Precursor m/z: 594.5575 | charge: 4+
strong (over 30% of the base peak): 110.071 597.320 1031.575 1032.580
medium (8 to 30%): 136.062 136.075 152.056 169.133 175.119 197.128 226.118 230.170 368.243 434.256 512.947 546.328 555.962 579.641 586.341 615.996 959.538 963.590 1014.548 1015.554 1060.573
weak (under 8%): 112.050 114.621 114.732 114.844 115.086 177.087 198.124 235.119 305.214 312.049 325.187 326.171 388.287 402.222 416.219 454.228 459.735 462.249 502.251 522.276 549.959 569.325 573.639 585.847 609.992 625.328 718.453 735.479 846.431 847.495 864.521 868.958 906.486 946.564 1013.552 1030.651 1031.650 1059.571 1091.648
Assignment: (+304.21)-EYPHSAK(+304.21)DEAHPVESA [0.99]
Mods: a TMTpro tag on the N-terminus and a TMTpro tag on K7
Calculated mass: 2374.2050 Da
Precursor error: -1.7 ppm
Intensity explained: 28%
Bonds covered: 9 of 15
Protein's organism: Homo sapiens
Precursor neutral mass: 2374.201 Da
Labelled peaks:
110.071  immonium H
136.075  immonium Y
177.087  y2
305.214  intact tag
326.171  int. PVE
416.219  b4++
434.256  b1
459.735  b5++
502.251  y5
512.947  b8+++
555.962  b9+++
569.325  a2
579.641  b10+++
597.320  b2
625.328  b11+++
868.958  b10++

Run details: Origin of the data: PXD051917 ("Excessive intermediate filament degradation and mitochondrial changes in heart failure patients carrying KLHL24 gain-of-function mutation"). This one is from Homo sapiens. Protease used: trypsin. Measured on Orbitrap Exploris 480 (HCD).